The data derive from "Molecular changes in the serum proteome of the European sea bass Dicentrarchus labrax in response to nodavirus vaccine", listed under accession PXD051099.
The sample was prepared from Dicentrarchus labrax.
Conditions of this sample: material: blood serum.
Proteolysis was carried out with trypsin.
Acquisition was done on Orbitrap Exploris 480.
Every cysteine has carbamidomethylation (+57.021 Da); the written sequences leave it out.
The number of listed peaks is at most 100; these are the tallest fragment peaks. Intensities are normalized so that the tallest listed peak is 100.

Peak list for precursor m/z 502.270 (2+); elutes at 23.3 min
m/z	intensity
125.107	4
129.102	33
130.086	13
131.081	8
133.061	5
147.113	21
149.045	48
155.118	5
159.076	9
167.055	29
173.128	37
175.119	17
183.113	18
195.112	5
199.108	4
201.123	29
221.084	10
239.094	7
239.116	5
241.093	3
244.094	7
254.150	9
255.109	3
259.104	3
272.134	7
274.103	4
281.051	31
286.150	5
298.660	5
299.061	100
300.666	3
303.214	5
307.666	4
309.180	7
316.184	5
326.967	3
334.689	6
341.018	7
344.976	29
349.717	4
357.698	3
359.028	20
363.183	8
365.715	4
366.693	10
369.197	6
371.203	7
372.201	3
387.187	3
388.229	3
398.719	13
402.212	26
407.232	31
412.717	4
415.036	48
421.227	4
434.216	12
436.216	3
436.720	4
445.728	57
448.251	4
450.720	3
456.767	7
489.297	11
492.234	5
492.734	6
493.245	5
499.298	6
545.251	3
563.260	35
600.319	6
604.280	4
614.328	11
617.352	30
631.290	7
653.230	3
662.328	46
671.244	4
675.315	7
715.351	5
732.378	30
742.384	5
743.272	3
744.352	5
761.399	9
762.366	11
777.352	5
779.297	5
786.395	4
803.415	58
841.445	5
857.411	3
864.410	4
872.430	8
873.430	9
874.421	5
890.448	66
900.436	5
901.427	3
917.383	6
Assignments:
147.113  y1 +K
303.214  y2 +R
489.297  y3 +W
617.352  y4 +Q
309.180  y4²⁺
732.378  y5 +D
366.693  y5²⁺
803.415  y6 +A
402.212  y6²⁺
890.448  y7 +S
445.728  y7²⁺
201.123  b2 +LS
387.187  b4 +AD
129.102  y1-H2O
130.086  y1-NH3
600.319  y4-NH3
300.666  y4-NH3²⁺
715.351  y5-NH3
786.395  y6-NH3
872.430  y7-H2O
436.720  y7-H2O²⁺
183.113  b2-H2O
254.150  b3-H2O
173.128  a2
274.103  internal SAD
873.430  y7-H2O iso1
Likeliest peptide: LSADQWRK - leaning or ISADQWRK - doubtful
Mass alone cannot separate the I and L versions.
Measured neutral mass: 1002.525 Da
Probably mixed in: DRVKDQVVEMQR, 3+, precursor 501.60. Ions: y1 175.119, b2 272.134, b3 371.203, y3 434.216, b4 499.298, y4 563.260, b5 614.328, y5 662.328, b6 742.384, y6 761.399